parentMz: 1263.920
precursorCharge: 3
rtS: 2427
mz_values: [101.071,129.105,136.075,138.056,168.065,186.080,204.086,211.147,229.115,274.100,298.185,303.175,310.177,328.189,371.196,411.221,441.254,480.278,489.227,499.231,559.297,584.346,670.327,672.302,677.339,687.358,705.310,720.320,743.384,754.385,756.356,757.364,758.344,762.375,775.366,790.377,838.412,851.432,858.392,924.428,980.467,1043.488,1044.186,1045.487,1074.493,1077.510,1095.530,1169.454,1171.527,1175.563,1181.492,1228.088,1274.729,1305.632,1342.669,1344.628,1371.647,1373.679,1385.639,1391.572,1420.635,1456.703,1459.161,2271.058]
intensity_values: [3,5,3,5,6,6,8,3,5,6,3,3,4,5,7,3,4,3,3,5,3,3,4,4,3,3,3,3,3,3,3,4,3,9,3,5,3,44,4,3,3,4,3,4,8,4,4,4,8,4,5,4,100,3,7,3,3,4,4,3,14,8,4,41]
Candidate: LEQYEGPGFC[+57.0215]GPLAPGTGGPFTTC[+57.0215]HAHVPPESFFK
Assignment confidence: probable, 90%
Matched intensity: 29%
Backbone bonds with an ion: 9 of 34
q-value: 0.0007
Protein's organism: Homo sapiens
Observed mass: 3788.738 Da
Stretches of unproven order: L1-Q3, Y4-G6, P7-C10, G11-P12, L13-A14, P15-H27, P30-S32, F33-K35
Ion assignments: 101.071 = imm Q; 136.075 = imm Y; 371.196 = b3; 441.254 = y3; 720.320 = b6; 754.385 = y6; 851.432 = y7; 1181.492 = b10; 1228.088 = y23++; 1420.635 = b27++; 2271.058 = y21

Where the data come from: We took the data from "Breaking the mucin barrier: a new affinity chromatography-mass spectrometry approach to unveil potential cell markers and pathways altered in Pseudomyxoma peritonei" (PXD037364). Species in the dataset: Homo sapiens and Trypanosoma cruzi cruzi. Mucin homogenised, Con A then albumin/IgG depletion columns, acetone precipitation, EasyPep trypsin digestion; nanoLC on TripleTOF 6600+, pooled DDA runs for spectral library, samples by SWATH DIA. Proteolytic enzyme: trypsin. MS used: TripleTOF 6600.